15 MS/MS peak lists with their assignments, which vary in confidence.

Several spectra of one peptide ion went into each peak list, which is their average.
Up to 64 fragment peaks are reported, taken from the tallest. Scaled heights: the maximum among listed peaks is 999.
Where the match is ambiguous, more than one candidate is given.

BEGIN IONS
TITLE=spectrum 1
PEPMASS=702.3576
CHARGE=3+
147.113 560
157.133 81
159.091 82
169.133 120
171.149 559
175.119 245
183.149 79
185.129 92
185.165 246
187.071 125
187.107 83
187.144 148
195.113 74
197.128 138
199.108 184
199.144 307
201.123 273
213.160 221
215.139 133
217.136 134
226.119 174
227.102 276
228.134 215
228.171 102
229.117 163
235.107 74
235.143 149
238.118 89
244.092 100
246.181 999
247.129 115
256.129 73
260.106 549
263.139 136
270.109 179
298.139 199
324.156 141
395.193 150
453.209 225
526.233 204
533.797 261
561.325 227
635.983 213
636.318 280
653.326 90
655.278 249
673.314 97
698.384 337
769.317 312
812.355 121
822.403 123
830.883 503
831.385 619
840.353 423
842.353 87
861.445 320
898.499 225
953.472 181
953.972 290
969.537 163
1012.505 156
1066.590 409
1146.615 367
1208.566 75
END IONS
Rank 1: VVPPEAMEN[Deamidated]APASLHSLDVK [90%]
Assigned peaks:
m/z 147.113: y1
m/z 171.149: a2
m/z 199.144: b2
m/z 228.171: y2-H2O
m/z 238.118: int. PAS-H2O
m/z 246.181: y2
m/z 256.129: int. PAS
m/z 298.139: int. PEA
m/z 324.156: int. PPE
m/z 395.193: int. PPEA
m/z 453.209: int. HSLD
m/z 526.233: int. PPEAM
m/z 533.797: y10²⁺
m/z 561.325: y5
m/z 636.318: y18³⁺
m/z 655.278: int. PPEAME
m/z 698.384: y6
m/z 898.499: y8
m/z 953.972: y18²⁺
m/z 969.537: y9
m/z 1066.590: y10

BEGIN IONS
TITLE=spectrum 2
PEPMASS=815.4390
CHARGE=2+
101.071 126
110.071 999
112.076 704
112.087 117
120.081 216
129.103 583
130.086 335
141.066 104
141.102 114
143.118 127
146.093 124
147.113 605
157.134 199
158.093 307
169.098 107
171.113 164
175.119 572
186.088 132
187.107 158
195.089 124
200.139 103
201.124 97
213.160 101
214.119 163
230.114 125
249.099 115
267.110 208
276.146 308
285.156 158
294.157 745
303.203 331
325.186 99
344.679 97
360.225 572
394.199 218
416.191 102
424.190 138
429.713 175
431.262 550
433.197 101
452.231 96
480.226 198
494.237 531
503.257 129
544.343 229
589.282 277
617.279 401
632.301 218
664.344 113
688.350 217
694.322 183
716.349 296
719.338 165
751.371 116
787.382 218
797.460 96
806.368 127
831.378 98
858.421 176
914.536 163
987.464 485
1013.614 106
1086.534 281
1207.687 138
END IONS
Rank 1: GVHEGHVAAEVIAGK[Formyl]K [99%]
Assigned peaks:
m/z 110.071: Imm-H
m/z 129.103: a2
m/z 130.086: y1-NH3
m/z 143.118: int. VA-CO
m/z 147.113: y1
m/z 171.113: int. VA
m/z 195.089: int. GH
m/z 213.160: int. VI
m/z 214.119: int. GK[Formyl]
m/z 249.099: int. HE-H2O
m/z 267.110: int. HE
m/z 276.146: b3-H2O
m/z 285.156: int. AGK[Formyl]
m/z 294.157: b3
m/z 303.203: y2
m/z 360.225: y3
m/z 394.199: b8²⁺
m/z 429.713: b9²⁺
m/z 431.262: y4
m/z 452.231: a5
m/z 480.226: b5
m/z 494.237: b10²⁺
m/z 544.343: y5
m/z 589.282: a6
m/z 617.279: b6
m/z 664.344: b14²⁺
m/z 688.350: a7
m/z 716.349: b7
m/z 787.382: b8
m/z 858.421: b9
m/z 914.536: y9
m/z 987.464: b10
m/z 1013.614: y10
m/z 1086.534: b11
m/z 1207.687: y12

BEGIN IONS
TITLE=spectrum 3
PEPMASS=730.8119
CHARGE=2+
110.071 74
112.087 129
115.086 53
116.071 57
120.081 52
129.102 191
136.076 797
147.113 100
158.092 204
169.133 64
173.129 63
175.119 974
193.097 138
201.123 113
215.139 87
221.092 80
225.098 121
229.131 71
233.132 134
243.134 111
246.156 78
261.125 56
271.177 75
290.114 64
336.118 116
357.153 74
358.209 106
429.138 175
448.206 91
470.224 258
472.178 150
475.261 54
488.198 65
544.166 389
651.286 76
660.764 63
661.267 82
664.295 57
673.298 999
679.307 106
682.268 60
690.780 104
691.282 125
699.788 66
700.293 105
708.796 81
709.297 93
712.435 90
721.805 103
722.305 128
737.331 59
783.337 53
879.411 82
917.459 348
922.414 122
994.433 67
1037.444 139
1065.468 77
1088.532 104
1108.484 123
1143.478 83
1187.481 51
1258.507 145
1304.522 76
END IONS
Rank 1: DGYADGWAQAGTAR with a sodium ion in place of a proton (+21.982 Da) (unlocalised) [90%]
Assigned peaks:
m/z 112.087: Imm-R-NH3
m/z 136.076: Imm-Y
m/z 158.092: y1-NH3
m/z 175.119: y1
m/z 229.131: y2-NH3
m/z 246.156: y2
m/z 429.138: b4
m/z 475.261: y5
m/z 544.166: b5
m/z 721.805: prec-H2O²⁺
m/z 722.305: prec-NH3²⁺
m/z 917.459: y9

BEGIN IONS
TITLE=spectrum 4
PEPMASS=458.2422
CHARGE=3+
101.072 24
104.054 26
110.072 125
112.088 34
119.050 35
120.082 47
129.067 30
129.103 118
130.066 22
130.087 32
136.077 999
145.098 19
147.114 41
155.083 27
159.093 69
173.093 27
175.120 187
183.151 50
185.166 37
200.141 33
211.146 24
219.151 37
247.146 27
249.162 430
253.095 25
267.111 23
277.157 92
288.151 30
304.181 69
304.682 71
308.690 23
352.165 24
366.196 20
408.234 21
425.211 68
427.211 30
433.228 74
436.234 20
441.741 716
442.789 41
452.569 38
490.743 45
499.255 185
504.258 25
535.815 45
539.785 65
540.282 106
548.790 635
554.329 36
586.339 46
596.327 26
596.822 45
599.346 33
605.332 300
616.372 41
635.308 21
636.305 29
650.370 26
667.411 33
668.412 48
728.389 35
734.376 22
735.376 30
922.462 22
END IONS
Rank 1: YLVDHEWVRR [99%]
Assigned peaks:
m/z 110.072: Imm-H
m/z 112.088: Imm-R-NH3
m/z 136.077: Imm-Y
m/z 159.093: Imm-W
m/z 175.120: y1
m/z 249.162: a2
m/z 253.095: int. DH
m/z 267.111: int. HE
m/z 277.157: b2
m/z 308.690: y4²⁺
m/z 352.165: int. VDH
m/z 366.196: y8³⁺
m/z 433.228: y6-NH3²⁺
m/z 441.741: y6²⁺
m/z 452.569: prec-NH3³⁺
m/z 490.743: y7-NH3²⁺
m/z 499.255: y7²⁺
m/z 539.785: y8-H2O²⁺
m/z 540.282: y8-NH3²⁺
m/z 548.790: y8²⁺
m/z 596.327: y9-H2O²⁺
m/z 596.822: y9-NH3²⁺
m/z 599.346: y4-NH3
m/z 605.332: y9²⁺
m/z 616.372: y4
m/z 728.389: y5-NH3

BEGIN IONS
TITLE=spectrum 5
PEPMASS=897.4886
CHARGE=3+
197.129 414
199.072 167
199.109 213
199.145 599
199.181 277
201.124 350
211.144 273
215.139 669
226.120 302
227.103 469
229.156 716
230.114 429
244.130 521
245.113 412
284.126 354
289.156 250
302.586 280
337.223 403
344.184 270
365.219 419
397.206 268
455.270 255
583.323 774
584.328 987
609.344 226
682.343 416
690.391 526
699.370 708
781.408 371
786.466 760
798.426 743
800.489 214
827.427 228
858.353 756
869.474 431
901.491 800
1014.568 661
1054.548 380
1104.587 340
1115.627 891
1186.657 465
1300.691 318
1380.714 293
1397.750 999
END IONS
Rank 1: VVTPEVNEIVVNPNATLDWQLALR [90%]
Assigned peaks:
m/z 199.145: b2
m/z 682.343: int. PEVNEI
m/z 690.391: y12-H2O²⁺
m/z 699.370: y12²⁺
m/z 786.466: y6
m/z 901.491: y7
m/z 1014.568: y8
m/z 1115.627: y9
m/z 1186.657: y10
m/z 1300.691: y11
m/z 1380.714: y12-NH3
m/z 1397.750: y12

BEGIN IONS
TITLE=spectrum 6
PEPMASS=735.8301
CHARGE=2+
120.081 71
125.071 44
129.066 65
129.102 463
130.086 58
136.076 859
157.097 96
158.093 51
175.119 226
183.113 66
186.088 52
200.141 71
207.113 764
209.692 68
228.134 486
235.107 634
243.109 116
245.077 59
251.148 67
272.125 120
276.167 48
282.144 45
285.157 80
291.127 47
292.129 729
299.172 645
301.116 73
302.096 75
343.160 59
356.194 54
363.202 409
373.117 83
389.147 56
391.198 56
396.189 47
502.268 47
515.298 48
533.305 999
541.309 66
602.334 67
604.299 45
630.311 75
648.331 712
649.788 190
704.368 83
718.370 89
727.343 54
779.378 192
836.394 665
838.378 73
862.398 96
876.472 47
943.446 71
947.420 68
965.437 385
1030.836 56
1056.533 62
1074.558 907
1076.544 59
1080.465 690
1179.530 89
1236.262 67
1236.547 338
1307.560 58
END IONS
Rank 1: YAGVDEGMN[Deamidated]GLSTR [99%]
Assigned peaks:
m/z 129.066: int. AG
m/z 129.102: int. GV-CO
m/z 136.076: Imm-Y
m/z 157.097: int. GV
m/z 158.093: y1-NH3
m/z 175.119: y1
m/z 207.113: a2
m/z 228.134: int. AGV
m/z 235.107: b2
m/z 245.077: int. DE
m/z 272.125: int. GVD
m/z 276.167: y2
m/z 292.129: b3
m/z 302.096: int. DEG
m/z 343.160: int. AGVD
m/z 363.202: y3
m/z 391.198: b4
m/z 515.298: y5-H2O
m/z 533.305: y5
m/z 648.331: y6
m/z 779.378: y7
m/z 836.394: y8
m/z 947.420: y9-H2O
m/z 965.437: y9
m/z 1080.465: y10
m/z 1179.530: y11
m/z 1236.547: y12

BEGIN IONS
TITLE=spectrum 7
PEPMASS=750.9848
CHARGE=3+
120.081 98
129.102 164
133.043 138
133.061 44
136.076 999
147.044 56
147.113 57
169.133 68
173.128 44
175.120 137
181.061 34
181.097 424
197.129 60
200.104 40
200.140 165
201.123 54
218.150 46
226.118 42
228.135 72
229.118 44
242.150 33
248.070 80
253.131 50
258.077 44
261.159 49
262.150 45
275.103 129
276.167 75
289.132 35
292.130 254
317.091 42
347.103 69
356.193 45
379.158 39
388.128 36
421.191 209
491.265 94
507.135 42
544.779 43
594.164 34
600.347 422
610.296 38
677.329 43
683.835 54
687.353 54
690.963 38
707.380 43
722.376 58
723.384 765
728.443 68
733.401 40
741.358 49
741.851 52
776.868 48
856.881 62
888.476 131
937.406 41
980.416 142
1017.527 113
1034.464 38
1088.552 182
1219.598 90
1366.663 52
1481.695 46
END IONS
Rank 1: YQSC[Carbamidomethyl]C[Carbamidomethyl]ADFMAEC[Carbamidomethyl]KPQVTR [99%]
Assigned peaks:
m/z 120.081: Imm-F
m/z 133.043: Imm-C(cam)
m/z 136.076: Imm-Y
m/z 173.128: int. VT-CO
m/z 175.120: y1
m/z 200.140: int. QV-CO
m/z 201.123: int. VT
m/z 226.118: int. PQ
m/z 228.135: int. QV
m/z 248.070: int. SC[Carbamidomethyl]
m/z 275.103: b2-NH3
m/z 276.167: y2
m/z 289.132: int. C[Carbamidomethyl]K
m/z 292.130: b2
m/z 347.103: int. C[Carbamidomethyl]AD
m/z 379.158: b3
m/z 507.135: int. C[Carbamidomethyl]C[Carbamidomethyl]AD
m/z 544.779: y9²⁺
m/z 600.347: y5
m/z 610.296: y10²⁺
m/z 683.835: y11²⁺
m/z 728.443: y6
m/z 741.358: y12²⁺
m/z 741.851: y12²⁺ isotope
m/z 776.868: y13²⁺
m/z 856.881: y14²⁺
m/z 888.476: y7
m/z 980.416: y16²⁺
m/z 1017.527: y8
m/z 1088.552: y9
m/z 1219.598: y10
m/z 1366.663: y11
m/z 1481.695: y12

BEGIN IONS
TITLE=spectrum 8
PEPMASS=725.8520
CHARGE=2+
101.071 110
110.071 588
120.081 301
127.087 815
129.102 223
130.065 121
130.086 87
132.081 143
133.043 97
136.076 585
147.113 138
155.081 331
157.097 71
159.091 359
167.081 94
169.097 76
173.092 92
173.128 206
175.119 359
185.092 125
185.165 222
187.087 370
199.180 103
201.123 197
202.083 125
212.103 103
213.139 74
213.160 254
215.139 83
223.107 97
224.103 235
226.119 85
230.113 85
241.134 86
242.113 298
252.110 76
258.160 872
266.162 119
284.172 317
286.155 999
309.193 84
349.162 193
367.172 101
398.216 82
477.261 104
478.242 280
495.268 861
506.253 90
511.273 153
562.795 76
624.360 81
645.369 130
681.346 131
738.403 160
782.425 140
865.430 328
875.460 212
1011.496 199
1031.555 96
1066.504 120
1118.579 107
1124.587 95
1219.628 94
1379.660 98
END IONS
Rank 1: AC[Carbamidomethyl]TSGVHNIGHAAR [99%]
Assigned peaks:
m/z 110.071: Imm-H
m/z 133.043: Imm-C(cam)
m/z 175.119: y1
m/z 511.273: y5
m/z 624.360: y6
m/z 738.403: y7
m/z 875.460: y8
m/z 1031.555: y10
m/z 1118.579: y11
m/z 1219.628: y12
m/z 1379.660: y13

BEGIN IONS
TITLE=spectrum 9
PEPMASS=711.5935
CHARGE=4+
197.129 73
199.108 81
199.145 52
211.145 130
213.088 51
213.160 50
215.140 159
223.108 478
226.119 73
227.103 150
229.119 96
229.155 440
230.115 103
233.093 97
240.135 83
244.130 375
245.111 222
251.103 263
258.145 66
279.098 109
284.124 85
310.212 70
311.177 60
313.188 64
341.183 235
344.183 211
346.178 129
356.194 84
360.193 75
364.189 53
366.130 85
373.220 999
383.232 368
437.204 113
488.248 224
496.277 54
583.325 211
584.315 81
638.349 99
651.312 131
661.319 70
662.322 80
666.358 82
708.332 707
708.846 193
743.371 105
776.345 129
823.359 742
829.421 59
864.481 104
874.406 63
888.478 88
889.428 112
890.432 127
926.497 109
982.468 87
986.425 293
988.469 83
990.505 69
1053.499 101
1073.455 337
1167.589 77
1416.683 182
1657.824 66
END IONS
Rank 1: YSLAELIHTWSDLAGLSYDGYDPTR [90%]
Assigned peaks:
m/z 199.108: int. PT
m/z 213.088: int. DP
m/z 223.108: a2
m/z 229.119: int. DL
m/z 233.093: b2-H2O
m/z 240.135: int. GLS-H2O
m/z 251.103: b2
m/z 258.145: int. GLS
m/z 279.098: int. YD
m/z 346.178: b3-H2O
m/z 356.194: y3-NH3
m/z 364.189: b3
m/z 366.130: int. SYD
m/z 373.220: y3
m/z 488.248: y4
m/z 651.312: y5
m/z 708.332: y6
m/z 708.846: b12²⁺
m/z 823.359: y7
m/z 829.421: b15²⁺
m/z 986.425: y8
m/z 1073.455: y9
m/z 1416.683: b12
m/z 1657.824: b15

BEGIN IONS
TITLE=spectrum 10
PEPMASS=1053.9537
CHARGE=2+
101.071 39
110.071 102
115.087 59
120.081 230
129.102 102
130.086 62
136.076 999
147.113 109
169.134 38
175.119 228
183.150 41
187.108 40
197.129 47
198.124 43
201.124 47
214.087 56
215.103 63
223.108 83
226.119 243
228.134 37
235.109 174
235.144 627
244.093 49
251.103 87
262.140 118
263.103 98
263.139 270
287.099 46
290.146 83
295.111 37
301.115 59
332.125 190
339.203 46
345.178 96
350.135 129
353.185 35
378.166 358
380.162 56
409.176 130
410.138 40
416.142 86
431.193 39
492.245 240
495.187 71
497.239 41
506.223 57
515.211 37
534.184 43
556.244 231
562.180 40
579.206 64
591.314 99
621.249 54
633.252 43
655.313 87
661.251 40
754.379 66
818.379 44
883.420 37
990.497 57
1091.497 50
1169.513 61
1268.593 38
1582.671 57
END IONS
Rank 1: YVDFSYVDGNEYVFM[Oxidation]DK [99%]
Assigned peaks:
m/z 120.081: Imm-F
m/z 129.102: y1-H2O
m/z 130.086: y1-NH3
m/z 136.076: Imm-Y
m/z 147.113: y1
m/z 187.108: int. VD-CO
m/z 215.103: int. VD
m/z 223.108: int. SY-CO
m/z 235.109: int. FS
m/z 235.144: a2
m/z 244.093: int. NE
m/z 251.103: int. SY
m/z 262.140: y2
m/z 263.103: int. DF
m/z 263.139: b2
m/z 287.099: int. DGN
m/z 295.111: int. FM[Oxidation]
m/z 301.115: int. GNE
m/z 332.125: int. DFS-H2O
m/z 345.178: y3-CH4SO
m/z 350.135: int. DFS
m/z 378.166: b3
m/z 409.176: y3
m/z 410.138: int. FM[Oxidation]D
m/z 416.142: int. DGNE
m/z 492.245: y4-CH4SO
m/z 497.239: int. FSYV
m/z 506.223: int. NEYV
m/z 556.244: y4
m/z 591.314: y5-CH4SO
m/z 655.313: y5
m/z 754.379: y6-CH4SO
m/z 818.379: y6
m/z 883.420: y7-CH4SO
m/z 1169.513: y10-CH4SO
m/z 1268.593: y11-CH4SO
m/z 1582.671: y13

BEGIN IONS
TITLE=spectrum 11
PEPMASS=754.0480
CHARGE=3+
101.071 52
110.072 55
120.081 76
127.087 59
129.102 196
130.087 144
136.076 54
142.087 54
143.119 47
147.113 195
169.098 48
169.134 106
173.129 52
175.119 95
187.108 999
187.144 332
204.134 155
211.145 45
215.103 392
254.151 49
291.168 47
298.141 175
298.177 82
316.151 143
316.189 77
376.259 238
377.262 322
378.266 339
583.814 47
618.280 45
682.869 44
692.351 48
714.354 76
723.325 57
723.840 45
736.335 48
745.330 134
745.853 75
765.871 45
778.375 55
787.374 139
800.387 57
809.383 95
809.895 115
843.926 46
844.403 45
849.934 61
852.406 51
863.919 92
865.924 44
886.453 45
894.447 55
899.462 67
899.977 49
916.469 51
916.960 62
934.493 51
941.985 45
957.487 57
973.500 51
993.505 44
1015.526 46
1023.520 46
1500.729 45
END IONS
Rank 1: DVTLTLPVGLFTC[Carbamidomethyl]ITGVSGSGK plus a potassium ion in place of a proton (+37.956 Da), site not determined [90%]
Assigned peaks:
m/z 120.081: Imm-F
m/z 129.102: y1-H2O
m/z 130.087: y1-NH3
m/z 147.113: y1
m/z 187.108: y2-NH3
m/z 204.134: y2
m/z 254.151: int. PVG
m/z 291.168: y3
m/z 298.177: int. TLT-H2O
m/z 316.189: int. TLT
m/z 692.351: y8
m/z 778.375: b7
m/z 916.469: b9-H2O

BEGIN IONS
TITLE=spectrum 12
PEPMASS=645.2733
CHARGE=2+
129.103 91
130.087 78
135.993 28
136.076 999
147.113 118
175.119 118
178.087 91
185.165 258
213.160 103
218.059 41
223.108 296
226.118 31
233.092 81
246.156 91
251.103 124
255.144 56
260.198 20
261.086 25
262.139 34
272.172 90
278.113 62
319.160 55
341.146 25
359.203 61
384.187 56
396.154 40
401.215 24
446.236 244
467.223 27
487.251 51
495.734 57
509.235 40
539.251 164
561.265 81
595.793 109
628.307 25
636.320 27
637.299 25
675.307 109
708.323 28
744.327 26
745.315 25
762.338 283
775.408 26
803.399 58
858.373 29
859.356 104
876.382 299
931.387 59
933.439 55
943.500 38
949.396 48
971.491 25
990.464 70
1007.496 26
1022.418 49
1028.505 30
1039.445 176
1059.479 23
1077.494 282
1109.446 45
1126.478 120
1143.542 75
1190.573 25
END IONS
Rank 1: YSYNSNDSSPR [99%]
Assigned peaks:
m/z 136.076: Imm-Y
m/z 175.119: y1
m/z 223.108: a2
m/z 233.092: b2-H2O
m/z 251.103: b2
m/z 255.144: y2-NH3
m/z 272.172: y2
m/z 278.113: int. YN
m/z 359.203: y3
m/z 396.154: b3-H2O
m/z 446.236: y4
m/z 561.265: y5
m/z 675.307: y6
m/z 744.327: y7-H2O
m/z 745.315: y7-NH3
m/z 762.338: y7
m/z 858.373: y8-H2O
m/z 859.356: y8-NH3
m/z 876.382: y8
m/z 1022.418: y9-NH3
m/z 1039.445: y9
m/z 1109.446: y10-NH3
m/z 1126.478: y10

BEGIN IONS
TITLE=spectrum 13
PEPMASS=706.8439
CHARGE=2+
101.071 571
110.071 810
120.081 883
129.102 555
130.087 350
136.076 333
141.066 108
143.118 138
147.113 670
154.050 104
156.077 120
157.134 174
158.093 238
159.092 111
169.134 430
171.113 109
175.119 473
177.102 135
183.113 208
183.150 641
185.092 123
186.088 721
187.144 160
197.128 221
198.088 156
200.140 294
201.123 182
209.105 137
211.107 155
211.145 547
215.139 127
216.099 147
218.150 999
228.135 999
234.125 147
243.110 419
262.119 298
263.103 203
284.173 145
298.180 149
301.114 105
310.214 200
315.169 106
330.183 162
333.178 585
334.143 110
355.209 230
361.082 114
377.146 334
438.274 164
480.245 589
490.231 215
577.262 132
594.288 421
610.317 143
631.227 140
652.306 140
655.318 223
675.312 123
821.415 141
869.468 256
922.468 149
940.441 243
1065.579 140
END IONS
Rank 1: [Carbamidomethyl]-AGGFTTGGLNFDAK [99%]
Assigned peaks:
m/z 101.071: a1
m/z 120.081: Imm-F
m/z 129.102: y1-H2O
m/z 130.087: y1-NH3
m/z 147.113: y1
m/z 158.093: a2
m/z 186.088: b2
m/z 198.088: int. TGG-H2O
m/z 200.140: y2-H2O
m/z 201.123: y2-NH3
m/z 216.099: int. TGG
m/z 218.150: y2
m/z 228.135: int. GGL
m/z 243.110: b3
m/z 262.119: int. GGF
m/z 315.169: y3-H2O
m/z 333.178: y3
m/z 334.143: int. FDA
m/z 377.146: int. NFD
m/z 480.245: y4
m/z 490.231: int. LNFD
m/z 577.262: y5-NH3
m/z 594.288: y5
m/z 821.415: y8
m/z 922.468: y9

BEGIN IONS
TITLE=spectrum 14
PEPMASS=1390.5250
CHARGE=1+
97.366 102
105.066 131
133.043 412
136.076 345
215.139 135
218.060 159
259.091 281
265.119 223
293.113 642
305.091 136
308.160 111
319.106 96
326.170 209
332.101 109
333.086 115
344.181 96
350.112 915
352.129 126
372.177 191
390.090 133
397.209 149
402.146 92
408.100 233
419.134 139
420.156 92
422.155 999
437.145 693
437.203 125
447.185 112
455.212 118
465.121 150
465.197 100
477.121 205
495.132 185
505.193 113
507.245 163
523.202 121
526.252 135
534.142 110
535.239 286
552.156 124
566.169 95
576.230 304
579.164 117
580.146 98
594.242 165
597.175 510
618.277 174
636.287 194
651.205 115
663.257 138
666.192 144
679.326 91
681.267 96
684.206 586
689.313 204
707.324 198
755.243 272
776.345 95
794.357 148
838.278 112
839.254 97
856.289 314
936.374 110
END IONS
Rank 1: YEEITASC[Carbamidomethyl]SC[Carbamidomethyl]GN [99%]
Assigned peaks:
m/z 133.043: Imm-C(cam)
m/z 136.076: Imm-Y
m/z 215.139: int. IT
m/z 218.060: int. C[Carbamidomethyl]G
m/z 259.091: int. EE
m/z 265.119: a2
m/z 293.113: b2
m/z 305.091: int. SC[Carbamidomethyl]G
m/z 319.106: int. ASC[Carbamidomethyl]
m/z 326.170: int. EIT-H2O
m/z 332.101: y3-H2O
m/z 344.181: int. EIT
m/z 350.112: y3
m/z 372.177: int. EEI
m/z 390.090: int. C[Carbamidomethyl]SC[Carbamidomethyl]-H2O
m/z 408.100: int. C[Carbamidomethyl]SC[Carbamidomethyl]
m/z 419.134: y4-H2O
m/z 420.156: int. TASC[Carbamidomethyl]
m/z 422.155: b3
m/z 437.145: y4
m/z 465.121: int. C[Carbamidomethyl]SC[Carbamidomethyl]G
m/z 495.132: int. SC[Carbamidomethyl]SC[Carbamidomethyl]
m/z 507.245: a4
m/z 535.239: b4
m/z 597.175: y5
m/z 636.287: b5
m/z 666.192: y6-H2O
m/z 679.326: a6
m/z 684.206: y6
m/z 689.313: b6-H2O
m/z 707.324: b6
m/z 755.243: y7
m/z 776.345: b7-H2O
m/z 794.357: b7
m/z 838.278: y8-H2O
m/z 856.289: y8
m/z 936.374: b8-H2O

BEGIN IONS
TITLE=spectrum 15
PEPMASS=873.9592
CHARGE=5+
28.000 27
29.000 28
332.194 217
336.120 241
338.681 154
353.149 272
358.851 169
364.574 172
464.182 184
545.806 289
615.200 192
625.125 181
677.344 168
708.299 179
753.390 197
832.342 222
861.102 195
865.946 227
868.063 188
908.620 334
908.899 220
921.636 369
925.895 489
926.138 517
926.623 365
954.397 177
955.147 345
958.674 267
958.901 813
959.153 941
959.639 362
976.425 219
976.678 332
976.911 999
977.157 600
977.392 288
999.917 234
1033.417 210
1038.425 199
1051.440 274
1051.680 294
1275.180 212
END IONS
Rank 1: YGDQAMAGMDHSQMMGHMGHGNMNHMNHGGKFDFHHANK [60%]; else none of these [40%]
Assigned peaks:
m/z 332.194: y3
m/z 336.120: b3
m/z 464.182: b4
m/z 753.390: y6

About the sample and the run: This one is from Escherichia coli. Fragmentation was carried out by HCD.